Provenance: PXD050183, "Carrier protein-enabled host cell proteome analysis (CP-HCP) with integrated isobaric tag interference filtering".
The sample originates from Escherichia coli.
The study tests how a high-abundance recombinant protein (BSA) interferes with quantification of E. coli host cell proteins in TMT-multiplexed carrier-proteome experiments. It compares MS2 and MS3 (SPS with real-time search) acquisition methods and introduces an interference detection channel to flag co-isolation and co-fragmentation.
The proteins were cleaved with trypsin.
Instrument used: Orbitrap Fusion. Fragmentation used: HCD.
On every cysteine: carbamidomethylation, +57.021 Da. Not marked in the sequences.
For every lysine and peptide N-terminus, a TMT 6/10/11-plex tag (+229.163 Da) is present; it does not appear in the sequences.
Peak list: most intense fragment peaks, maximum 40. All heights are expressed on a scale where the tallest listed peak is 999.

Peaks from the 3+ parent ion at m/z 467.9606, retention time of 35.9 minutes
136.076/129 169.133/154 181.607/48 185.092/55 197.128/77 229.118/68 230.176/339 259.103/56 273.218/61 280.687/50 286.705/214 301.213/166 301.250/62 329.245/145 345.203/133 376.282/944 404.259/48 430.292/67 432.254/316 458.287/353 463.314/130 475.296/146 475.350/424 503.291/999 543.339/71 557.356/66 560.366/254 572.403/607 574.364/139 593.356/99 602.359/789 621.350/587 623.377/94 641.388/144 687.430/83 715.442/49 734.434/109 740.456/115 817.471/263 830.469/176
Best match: AMAVIDPVK (prob. 99%)
Modified residues: only the fixed ones
Molecular formula: C58[13C]8H114N12[15N]2O16S
Calculated monoisotopic mass: 1400.8467 Da
Error: +9.5 ppm
Taxon: Escherichia coli
Observed mass: 1400.860 Da
Residues the ladder does not order: none
Fragment assignments:
mz,ion
273.22,a1
286.71,y3++
301.21,b1
376.28,y1
404.26,a2
432.25,b2
475.30,a3
475.35,y2
503.29,b3
572.40,y3
574.36,a4
602.36,b4
687.43,y4
715.44,b5
830.47,b6